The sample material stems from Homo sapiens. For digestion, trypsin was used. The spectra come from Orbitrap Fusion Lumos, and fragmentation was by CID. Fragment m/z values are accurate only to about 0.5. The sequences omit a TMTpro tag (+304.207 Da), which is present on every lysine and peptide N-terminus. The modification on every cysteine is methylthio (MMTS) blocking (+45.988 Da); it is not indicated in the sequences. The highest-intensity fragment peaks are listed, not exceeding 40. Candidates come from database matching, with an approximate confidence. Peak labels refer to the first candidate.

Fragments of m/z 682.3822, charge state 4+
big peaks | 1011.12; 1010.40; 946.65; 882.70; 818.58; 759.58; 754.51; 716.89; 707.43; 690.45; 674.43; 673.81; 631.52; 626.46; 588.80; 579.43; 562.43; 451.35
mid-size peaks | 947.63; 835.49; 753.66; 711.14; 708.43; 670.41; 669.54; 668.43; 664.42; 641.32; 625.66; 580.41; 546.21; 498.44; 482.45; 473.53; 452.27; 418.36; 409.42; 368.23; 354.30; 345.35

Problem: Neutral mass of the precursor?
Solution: First m/z − 1.00728, then × 4: 2725.500 Da.

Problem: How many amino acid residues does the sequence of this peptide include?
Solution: 14 residues in total.

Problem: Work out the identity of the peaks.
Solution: y1 451.35 | y2 579.43 | y3 707.43 | y3++ 354.30 | y4 835.49 | y4++ 418.36 | y5++ 482.45 | y8++ 674.43 | b3++ 498.44 | b5++ 626.46 | b7++ 754.51 | b8++ 818.58 | b9++ 882.70 | b10++ 946.65 | b11++ 1010.40 | b4++ or y2-NH3 562.43 | b6++ or y3-NH3 690.45 | y1 isotope 452.27 | y2 isotope 580.41 | y3 isotope 708.43

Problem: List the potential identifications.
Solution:
1. EKEQQQQQQQQQQK: very strong, 99%

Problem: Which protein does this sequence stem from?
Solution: ATP-binding cassette sub-family F member 1 (ABCF1, Q8NE71), residues 61 to 74.

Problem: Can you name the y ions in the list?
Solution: y1, y2, y3, y4, y5 and y8.